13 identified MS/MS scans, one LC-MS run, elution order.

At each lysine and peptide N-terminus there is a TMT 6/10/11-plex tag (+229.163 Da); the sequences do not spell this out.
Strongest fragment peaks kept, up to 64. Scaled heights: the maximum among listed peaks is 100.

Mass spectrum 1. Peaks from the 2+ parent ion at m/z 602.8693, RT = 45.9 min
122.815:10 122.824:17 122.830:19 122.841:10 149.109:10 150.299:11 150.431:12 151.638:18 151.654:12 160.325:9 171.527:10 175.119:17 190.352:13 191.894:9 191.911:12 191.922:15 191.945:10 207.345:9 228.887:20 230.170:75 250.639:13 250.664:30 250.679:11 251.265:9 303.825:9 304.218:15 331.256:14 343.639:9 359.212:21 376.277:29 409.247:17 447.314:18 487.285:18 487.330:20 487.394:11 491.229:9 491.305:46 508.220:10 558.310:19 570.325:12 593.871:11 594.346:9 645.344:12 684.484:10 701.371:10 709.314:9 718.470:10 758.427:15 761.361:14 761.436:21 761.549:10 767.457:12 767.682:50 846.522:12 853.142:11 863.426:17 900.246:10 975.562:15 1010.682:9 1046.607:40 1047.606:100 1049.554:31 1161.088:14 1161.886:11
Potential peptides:
1. EQASLAK [high]
Modified residues: only the fixed ones
Precursor error: +1.0 ppm
Measured neutral mass: 1203.724 Da
Fragment assignments: 230.17 = cleaved tag | 359.21 = b1 | 376.28 = y1 | 447.31 = y2 | 558.31 = b3 | 593.87 = parent-H2O^2+ | 645.34 = b4 | 718.47 = y5 | 758.43 = b5 | 846.52 = y6

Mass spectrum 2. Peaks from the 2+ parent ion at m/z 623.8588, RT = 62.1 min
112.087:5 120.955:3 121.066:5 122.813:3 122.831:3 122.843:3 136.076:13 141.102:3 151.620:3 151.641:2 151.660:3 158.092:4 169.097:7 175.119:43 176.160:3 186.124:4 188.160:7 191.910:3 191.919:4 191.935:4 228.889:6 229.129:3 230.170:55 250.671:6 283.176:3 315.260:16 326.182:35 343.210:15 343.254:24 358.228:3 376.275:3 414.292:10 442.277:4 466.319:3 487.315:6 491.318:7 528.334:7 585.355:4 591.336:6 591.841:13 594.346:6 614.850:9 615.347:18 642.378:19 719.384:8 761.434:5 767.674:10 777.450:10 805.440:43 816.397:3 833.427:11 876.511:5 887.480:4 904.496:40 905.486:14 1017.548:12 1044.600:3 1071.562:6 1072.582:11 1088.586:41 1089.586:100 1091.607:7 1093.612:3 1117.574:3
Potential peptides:
1. LANGGYVPAR [very high]
Modified residues: only the fixed ones
Precursor error: -0.2 ppm
Measured neutral mass: 1245.703 Da
Fragment assignments: 112.09 = imm(R-NH3) | 136.08 = imm(Y) | 141.10 = internal PA-CO | 158.09 = y1-NH3 | 169.10 = internal PA | 175.12 = y1 | 229.13 = y2-NH3 | 230.17 = cleaved tag | 315.26 = a1 | 326.18 = y3-NH3 | 343.21 = y3 | 343.25 = b1 | 414.29 = b2 | 442.28 = y4 | 528.33 = b3 | 585.36 = b4 | 614.85 = parent-H2O^2+ | 615.35 = parent-NH3^2+ | 642.38 = b5 | 719.38 = y7 | 777.45 = a6 | 805.44 = b6 | 816.40 = y8-NH3 | 833.43 = y8 | 887.48 = b7-NH3

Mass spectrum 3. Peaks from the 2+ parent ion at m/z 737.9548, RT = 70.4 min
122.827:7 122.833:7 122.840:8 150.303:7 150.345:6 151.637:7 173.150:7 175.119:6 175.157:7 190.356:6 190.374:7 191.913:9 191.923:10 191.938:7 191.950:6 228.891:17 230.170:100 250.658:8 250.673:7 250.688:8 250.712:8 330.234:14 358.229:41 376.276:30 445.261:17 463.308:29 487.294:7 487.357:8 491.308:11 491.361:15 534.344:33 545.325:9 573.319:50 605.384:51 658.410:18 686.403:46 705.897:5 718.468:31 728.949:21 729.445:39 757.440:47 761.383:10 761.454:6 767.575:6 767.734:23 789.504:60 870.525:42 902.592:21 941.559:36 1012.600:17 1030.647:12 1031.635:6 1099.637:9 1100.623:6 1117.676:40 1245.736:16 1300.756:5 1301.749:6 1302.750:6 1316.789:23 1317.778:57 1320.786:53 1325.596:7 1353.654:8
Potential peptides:
1. QSQIALAASK [very high]
Modified residues: only the fixed ones
Precursor error: +2.0 ppm
Measured neutral mass: 1473.895 Da
Fragment assignments: 230.17 = cleaved tag | 330.23 = a1 | 358.23 = b1 | 376.28 = y1 | 445.26 = b2 | 463.31 = y2 | 534.34 = y3 | 545.33 = a3 | 573.32 = b3 | 605.38 = y4 | 658.41 = a4 | 686.40 = b4 | 718.47 = y5 | 728.95 = parent-H2O^2+ | 729.45 = parent-NH3^2+ | 757.44 = b5 | 789.50 = y6 | 870.53 = b6 | 902.59 = y7 | 941.56 = b7 | 1012.60 = b8 | 1030.65 = y8 | 1099.64 = b9 | 1117.68 = y9

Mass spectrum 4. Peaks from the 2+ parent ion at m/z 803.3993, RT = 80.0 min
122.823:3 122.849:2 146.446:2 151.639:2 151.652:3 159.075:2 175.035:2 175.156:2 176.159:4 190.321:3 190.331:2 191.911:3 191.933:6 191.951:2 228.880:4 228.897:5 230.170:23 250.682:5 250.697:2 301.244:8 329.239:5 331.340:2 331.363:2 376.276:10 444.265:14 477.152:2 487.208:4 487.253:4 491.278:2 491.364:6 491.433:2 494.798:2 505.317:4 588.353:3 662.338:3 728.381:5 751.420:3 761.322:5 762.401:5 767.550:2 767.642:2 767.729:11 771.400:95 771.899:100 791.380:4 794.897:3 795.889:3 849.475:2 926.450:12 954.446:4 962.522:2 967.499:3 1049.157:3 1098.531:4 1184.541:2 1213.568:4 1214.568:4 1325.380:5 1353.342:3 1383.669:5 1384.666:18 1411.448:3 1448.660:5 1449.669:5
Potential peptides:
1. VDMSEYM(ox)EK [high]
Modified residues: oxidation on M7
Precursor error: +0.5 ppm
Measured neutral mass: 1604.784 Da
Fragment assignments: 230.17 = cleaved tag | 301.24 = a1 | 329.24 = b1 | 376.28 = y1 | 444.27 = b2 | 505.32 = y2 | 588.35 = y3-CH4SO | 662.34 = b4 | 751.42 = y4-CH4SO | 771.40 = parent-CH4SO^2+ | 771.90 = parent-CH4SO^2+ isotope | 791.38 = b5 | 926.45 = y5-H2O | 954.45 = b6 | 967.50 = y6-CH4SO | 1098.53 = y7-CH4SO | 1213.57 = y8-CH4SO | 1214.57 = y8-CH4SO isotope

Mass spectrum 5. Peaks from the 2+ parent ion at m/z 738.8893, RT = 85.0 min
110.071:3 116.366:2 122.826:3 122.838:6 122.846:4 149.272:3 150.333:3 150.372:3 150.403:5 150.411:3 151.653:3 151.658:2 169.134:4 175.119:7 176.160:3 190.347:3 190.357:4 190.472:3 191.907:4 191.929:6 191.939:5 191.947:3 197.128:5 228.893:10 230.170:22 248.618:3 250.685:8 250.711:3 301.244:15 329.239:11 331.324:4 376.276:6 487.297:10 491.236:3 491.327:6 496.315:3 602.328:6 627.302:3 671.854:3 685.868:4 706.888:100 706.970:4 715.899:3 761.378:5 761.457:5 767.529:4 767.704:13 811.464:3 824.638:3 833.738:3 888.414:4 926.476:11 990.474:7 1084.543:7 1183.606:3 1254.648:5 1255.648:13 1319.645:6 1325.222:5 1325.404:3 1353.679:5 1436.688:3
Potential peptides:
1. VM(ox)LGNDDLAQR [high]
Modified residues: oxidation on M2
Precursor error: +2.4 ppm
Measured neutral mass: 1475.764 Da
Fragment assignments: 175.12 = y1 | 230.17 = cleaved tag | 301.24 = a1 | 329.24 = b1 | 487.30 = y4 | 602.33 = y5 | 706.89 = parent-CH4SO^2+ | 888.41 = y8 | 926.48 = b7-CH4SO | 990.47 = b7 | 1084.54 = y10-CH4SO

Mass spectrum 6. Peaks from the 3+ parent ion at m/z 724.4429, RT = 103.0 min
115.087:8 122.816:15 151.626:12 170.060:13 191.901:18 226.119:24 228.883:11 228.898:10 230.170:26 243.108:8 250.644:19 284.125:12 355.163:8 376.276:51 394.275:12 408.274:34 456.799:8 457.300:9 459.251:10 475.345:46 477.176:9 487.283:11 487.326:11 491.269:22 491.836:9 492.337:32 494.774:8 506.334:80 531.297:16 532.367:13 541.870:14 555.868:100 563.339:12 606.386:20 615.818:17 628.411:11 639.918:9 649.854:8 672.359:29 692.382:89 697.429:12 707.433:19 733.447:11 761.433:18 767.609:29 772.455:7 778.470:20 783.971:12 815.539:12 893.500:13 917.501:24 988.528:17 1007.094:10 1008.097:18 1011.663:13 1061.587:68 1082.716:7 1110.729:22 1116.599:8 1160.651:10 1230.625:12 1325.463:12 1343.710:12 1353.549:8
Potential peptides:
1. EKVPVVPADATMVK [very high]
Modified residues: only the fixed ones
Precursor error: +3.0 ppm
Measured neutral mass: 2170.307 Da
Fragment assignments: 230.17 = cleaved tag | 284.13 = internal PAD | 355.16 = internal PADA | 376.28 = y1 | 408.27 = b3^2+ | 456.80 = b4^2+ | 457.30 = b4^2+ isotope | 475.35 = y2 | 506.33 = b5^2+ | 531.30 = y8^2+ | 555.87 = b6^2+ | 606.39 = y3 | 639.92 = b8^2+ | 697.43 = b9^2+ | 707.43 = y4 | 778.47 = y5 | 815.54 = b3 | 893.50 = y6 | 1011.66 = b5 | 1061.59 = y8 | 1110.73 = b6 | 1160.65 = y9

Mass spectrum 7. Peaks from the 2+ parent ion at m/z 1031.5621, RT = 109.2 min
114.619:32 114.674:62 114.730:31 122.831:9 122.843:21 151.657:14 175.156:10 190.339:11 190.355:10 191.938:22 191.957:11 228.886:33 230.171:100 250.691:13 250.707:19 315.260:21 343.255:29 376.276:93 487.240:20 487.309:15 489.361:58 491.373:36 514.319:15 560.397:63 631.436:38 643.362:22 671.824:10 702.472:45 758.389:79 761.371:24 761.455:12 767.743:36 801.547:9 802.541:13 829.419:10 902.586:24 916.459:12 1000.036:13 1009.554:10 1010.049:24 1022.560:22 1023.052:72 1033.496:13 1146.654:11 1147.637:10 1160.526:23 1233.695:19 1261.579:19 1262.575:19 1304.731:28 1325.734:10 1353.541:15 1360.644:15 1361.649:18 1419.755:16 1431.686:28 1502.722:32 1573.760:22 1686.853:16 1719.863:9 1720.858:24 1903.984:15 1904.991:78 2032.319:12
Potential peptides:
1. LGNEDASDETVAAALK [very high]
Modified residues: only the fixed ones
Precursor error: +4.9 ppm
Measured neutral mass: 2061.110 Da
Fragment assignments: 230.17 = cleaved tag | 315.26 = a1 | 343.26 = b1 | 376.28 = y1 | 489.36 = y2 | 514.32 = b3 | 560.40 = y3 | 631.44 = y4 | 643.36 = b4 | 702.47 = y5 | 758.39 = b5 | 801.55 = y6 | 829.42 = b6 | 902.59 = y7 | 916.46 = b7 | 1022.56 = parent-H2O^2+ | 1023.05 = parent-NH3^2+ | 1146.65 = y9 | 1160.53 = b9 | 1233.70 = y10 | 1261.58 = b10 | 1262.58 = b10 isotope | 1304.73 = y11 | 1360.64 = b11 | 1361.65 = b11 isotope | 1419.76 = y12 | 1431.69 = b12 | 1502.72 = b13 | 1573.76 = b14 | 1686.85 = b15 | 1719.86 = y15

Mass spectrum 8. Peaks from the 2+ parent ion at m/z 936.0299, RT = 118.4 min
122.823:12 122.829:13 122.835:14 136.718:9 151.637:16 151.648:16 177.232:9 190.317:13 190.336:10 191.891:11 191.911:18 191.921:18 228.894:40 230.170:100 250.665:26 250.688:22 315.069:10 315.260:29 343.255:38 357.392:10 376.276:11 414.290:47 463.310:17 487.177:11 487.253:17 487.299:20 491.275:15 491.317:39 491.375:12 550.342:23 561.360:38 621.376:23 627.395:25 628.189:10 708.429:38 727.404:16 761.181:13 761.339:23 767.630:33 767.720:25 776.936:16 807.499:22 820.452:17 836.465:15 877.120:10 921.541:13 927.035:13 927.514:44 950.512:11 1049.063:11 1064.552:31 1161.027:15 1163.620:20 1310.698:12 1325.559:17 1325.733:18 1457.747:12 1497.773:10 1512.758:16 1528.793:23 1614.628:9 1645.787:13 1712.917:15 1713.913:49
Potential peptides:
1. IAFFVNNSQASSK [very high]
Modified residues: only the fixed ones
Precursor error: +5.2 ppm
Measured neutral mass: 1870.045 Da
Fragment assignments: 230.17 = cleaved tag | 315.26 = a1 | 343.26 = b1 | 376.28 = y1 | 414.29 = b2 | 463.31 = y2 | 550.34 = y3 | 561.36 = b3 | 621.38 = y4 | 708.43 = b4 | 807.50 = b5 | 836.47 = y6 | 921.54 = b6 | 927.51 = parent-NH3^2+ | 950.51 = y7 | 1064.55 = y8 | 1163.62 = y9 | 1310.70 = y10 | 1457.75 = y11 | 1528.79 = y12

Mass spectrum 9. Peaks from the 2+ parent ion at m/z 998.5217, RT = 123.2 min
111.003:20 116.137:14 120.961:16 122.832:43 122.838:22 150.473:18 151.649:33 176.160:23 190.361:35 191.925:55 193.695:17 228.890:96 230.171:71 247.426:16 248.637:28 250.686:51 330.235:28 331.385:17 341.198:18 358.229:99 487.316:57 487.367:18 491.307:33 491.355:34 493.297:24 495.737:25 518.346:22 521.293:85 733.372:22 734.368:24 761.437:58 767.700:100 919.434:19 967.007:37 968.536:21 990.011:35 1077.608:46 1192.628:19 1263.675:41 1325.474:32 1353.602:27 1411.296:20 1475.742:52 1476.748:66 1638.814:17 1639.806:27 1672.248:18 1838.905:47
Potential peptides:
1. QYPDADAAFANITLTR [high]
Modified residues: only the fixed ones
Precursor error: +1.2 ppm
Measured neutral mass: 1995.029 Da
Fragment assignments: 230.17 = cleaved tag | 330.24 = a1 | 358.23 = b1 | 493.30 = a2 | 521.29 = b2 | 733.37 = b4 | 919.43 = b6 | 990.01 = parent-NH3^2+ | 1077.61 = y10 | 1192.63 = y11 | 1263.68 = y12 | 1475.74 = y14 | 1476.75 = y14 isotope | 1638.81 = y15 | 1639.81 = y15 isotope

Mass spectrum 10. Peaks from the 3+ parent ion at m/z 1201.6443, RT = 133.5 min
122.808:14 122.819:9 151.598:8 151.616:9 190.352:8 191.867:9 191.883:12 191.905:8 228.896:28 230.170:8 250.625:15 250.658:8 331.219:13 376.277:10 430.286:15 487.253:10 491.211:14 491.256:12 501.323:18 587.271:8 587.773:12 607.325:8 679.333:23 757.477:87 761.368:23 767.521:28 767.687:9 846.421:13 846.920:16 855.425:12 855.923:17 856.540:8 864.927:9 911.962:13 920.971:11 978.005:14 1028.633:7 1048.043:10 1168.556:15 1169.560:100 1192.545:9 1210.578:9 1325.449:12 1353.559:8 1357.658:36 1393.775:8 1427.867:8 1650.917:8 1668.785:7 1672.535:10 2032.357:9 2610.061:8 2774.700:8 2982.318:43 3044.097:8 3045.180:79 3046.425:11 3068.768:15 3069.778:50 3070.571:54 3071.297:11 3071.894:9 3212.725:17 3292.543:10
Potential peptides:
1. YVDEHGNEIAPATTLIGTVGGSYTAVPANVK [high]
Modified residues: only the fixed ones
Precursor error: +2.1 ppm
Measured neutral mass: 3601.911 Da
Fragment assignments: 230.17 = cleaved tag | 376.28 = y1 | 587.27 = b8^2+ | 607.33 = b3 | 679.33 = b10^2+ | 757.48 = y5 | 855.43 = b5-H2O | 855.92 = b14-NH3^2+ | 856.54 = y6 | 911.96 = b15-H2O^2+ | 920.97 = b15^2+ | 1028.63 = y8 | 1048.04 = b18-NH3^2+ | 1357.66 = b10

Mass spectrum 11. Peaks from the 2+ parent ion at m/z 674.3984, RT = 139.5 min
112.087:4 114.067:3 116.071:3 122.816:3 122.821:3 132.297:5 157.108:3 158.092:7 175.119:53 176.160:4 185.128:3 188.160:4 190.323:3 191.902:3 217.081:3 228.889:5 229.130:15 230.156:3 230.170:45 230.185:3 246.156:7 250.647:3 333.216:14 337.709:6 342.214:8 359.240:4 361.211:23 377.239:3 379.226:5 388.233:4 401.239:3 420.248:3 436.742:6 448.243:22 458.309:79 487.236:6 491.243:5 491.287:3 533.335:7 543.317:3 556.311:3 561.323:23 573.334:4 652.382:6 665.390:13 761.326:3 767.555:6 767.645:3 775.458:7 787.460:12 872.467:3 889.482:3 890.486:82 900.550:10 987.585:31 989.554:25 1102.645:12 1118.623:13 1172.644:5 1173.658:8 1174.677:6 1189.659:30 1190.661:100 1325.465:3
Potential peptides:
1. MSIITDVLAR [very high]
Modified residues: only the fixed ones
Precursor error: +2.1 ppm
Measured neutral mass: 1346.782 Da
Fragment assignments: 112.09 = imm(R-NH3) | 157.11 = y1-H2O | 158.09 = y1-NH3 | 175.12 = y1 | 185.13 = internal LA | 217.08 = internal TD | 229.13 = y2-NH3 | 230.17 = cleaved tag | 246.16 = y2 | 333.22 = a1 | 342.21 = y3-NH3 | 359.24 = y3 | 361.21 = b1 | 420.25 = a2 | 448.24 = b2 | 458.31 = y4 | 533.34 = a3 | 543.32 = b3-H2O | 556.31 = y5-NH3 | 561.32 = b3 | 573.33 = y5 | 665.39 = parent-H2O^2+ | 775.46 = b5 | 787.46 = y7 | 872.47 = b6-H2O | 890.49 = b6 | 900.55 = y8 | 987.59 = y9 | 989.55 = b7 | 1102.65 = b8

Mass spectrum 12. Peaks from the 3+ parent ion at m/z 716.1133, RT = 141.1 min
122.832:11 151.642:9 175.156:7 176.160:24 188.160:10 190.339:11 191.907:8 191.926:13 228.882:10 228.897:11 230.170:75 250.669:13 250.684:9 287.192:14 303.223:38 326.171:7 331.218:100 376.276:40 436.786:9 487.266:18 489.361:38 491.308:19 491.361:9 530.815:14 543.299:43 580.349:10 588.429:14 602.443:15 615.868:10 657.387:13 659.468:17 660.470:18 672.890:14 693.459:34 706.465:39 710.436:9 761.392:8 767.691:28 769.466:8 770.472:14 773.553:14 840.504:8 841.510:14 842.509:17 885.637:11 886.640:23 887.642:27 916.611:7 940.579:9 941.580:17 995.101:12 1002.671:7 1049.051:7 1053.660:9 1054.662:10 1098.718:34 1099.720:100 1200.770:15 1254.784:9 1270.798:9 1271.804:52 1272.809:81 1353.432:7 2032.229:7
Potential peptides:
1. KGIDMGVANSILIK [high]
Modified residues: only the fixed ones
Precursor error: +0.8 ppm
Measured neutral mass: 2145.318 Da
Fragment assignments: 230.17 = cleaved tag | 376.28 = y1 | 436.79 = b4^2+ | 489.36 = y2 | 530.82 = b6^2+ | 580.35 = b7^2+ | 602.44 = y3 | 615.87 = b8^2+ | 672.89 = b9^2+ | 710.44 = parent-NH3^3+ | 916.61 = y6

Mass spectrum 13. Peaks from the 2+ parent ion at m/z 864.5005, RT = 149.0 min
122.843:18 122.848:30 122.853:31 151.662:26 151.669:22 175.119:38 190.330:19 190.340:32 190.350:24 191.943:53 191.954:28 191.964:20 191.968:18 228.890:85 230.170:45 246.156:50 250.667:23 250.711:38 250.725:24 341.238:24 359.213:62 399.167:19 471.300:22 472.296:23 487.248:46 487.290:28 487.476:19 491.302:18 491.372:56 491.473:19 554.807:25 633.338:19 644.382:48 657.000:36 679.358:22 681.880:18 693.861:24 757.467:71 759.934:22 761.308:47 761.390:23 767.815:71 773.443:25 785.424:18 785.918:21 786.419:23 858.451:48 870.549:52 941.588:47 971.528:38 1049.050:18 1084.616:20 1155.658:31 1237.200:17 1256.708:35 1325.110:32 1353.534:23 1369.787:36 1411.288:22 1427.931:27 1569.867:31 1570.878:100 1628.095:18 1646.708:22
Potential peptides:
1. EITALLAMAPLEAR [very high]
Modified residues: only the fixed ones
Precursor error: +0.6 ppm
Measured neutral mass: 1726.986 Da
Fragment assignments: 175.12 = y1 | 230.17 = cleaved tag | 246.16 = y2 | 359.21 = b1 | 472.30 = b2 | 644.38 = b4 | 757.47 = b5 | 858.45 = y8 | 870.55 = b6 | 941.59 = b7 | 971.53 = y9 | 1084.62 = y10 | 1155.66 = y11 | 1256.71 = y12 | 1369.79 = y13

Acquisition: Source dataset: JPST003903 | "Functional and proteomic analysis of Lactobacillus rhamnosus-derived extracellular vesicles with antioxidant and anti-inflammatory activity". This one is from Lacticaseibacillus rhamnosus. Conditions of this sample: strain: BS-Pro-8 (KCTC 15876BP); material: bacterial vesicles (extracellular vesicles and cell-derived vesicles, pooled); method: TMT 6-plex, nano-LC C18, Orbitrap Exploris 480; tmt channels: extracellular vesicles and cell-derived vesicles. Enzyme: trypsin. Method used for fragmentation: HCD.